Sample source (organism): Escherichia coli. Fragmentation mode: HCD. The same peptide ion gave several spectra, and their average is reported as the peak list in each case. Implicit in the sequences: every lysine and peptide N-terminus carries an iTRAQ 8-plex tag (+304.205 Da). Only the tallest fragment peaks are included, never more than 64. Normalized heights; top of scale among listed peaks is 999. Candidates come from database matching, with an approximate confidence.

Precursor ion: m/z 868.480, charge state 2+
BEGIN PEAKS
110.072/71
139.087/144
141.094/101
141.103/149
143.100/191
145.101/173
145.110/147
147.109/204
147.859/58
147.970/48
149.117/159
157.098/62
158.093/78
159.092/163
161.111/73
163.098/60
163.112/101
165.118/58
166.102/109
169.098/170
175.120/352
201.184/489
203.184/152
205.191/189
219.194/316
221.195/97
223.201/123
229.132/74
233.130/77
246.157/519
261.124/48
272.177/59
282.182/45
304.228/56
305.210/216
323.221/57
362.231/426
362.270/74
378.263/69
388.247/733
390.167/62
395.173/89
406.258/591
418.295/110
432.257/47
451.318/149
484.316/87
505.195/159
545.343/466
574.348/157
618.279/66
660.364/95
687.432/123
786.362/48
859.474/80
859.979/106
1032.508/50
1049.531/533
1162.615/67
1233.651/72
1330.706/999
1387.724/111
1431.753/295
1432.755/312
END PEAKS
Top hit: TPAIPYEDLSVAR, secure
Modified residues: only the fixed ones
Chemical formula: C71[13C]7H126N19[15N]O24
Explained intensity: 44%
Bond coverage: 9 of 12
Protein match: D-amino acid dehydrogenase (dadA, P0A6J5)
Position in protein: 402-414
Taxon: Escherichia coli
Stretches of unproven order: P5-E7, S10-V11
Peak annotations:
BEGIN PEAKS
110.072/71 = none
139.087/144 = none
141.094/101 = none
141.103/149 = none
143.100/191 = none
145.101/173 = none
145.110/147 = none
147.109/204 = none
147.859/58 = none
147.970/48 = none
149.117/159 = none
157.098/62 = none
158.093/78 = y1-NH3
159.092/163 = none
161.111/73 = none
163.098/60 = none
163.112/101 = none
165.118/58 = none
166.102/109 = none
169.098/170 = none
175.120/352 = y1
201.184/489 = none
203.184/152 = none
205.191/189 = none
219.194/316 = none
221.195/97 = none
223.201/123 = none
229.132/74 = y2-NH3
233.130/77 = none
246.157/519 = y2
261.124/48 = none
272.177/59 = none
282.182/45 = internal PAI
304.228/56 = none
305.210/216 = cleaved tag
323.221/57 = none
362.231/426 = none
362.270/74 = none
378.263/69 = a1
388.247/733 = none
390.167/62 = internal PYE
395.173/89 = none
406.258/591 = b1
418.295/110 = none
432.257/47 = y4
451.318/149 = none
484.316/87 = none
505.195/159 = internal PYED
545.343/466 = y5
574.348/157 = b3
618.279/66 = internal PYEDL
660.364/95 = y6
687.432/123 = b4
786.362/48 = none
859.474/80 = precursor-H2O(2+)
859.979/106 = precursor-NH3(2+)
1032.508/50 = y9-NH3
1049.531/533 = y9
1162.615/67 = y10
1233.651/72 = y11
1330.706/999 = y12
1387.724/111 = none
1431.753/295 = none
1432.755/312 = none
END PEAKS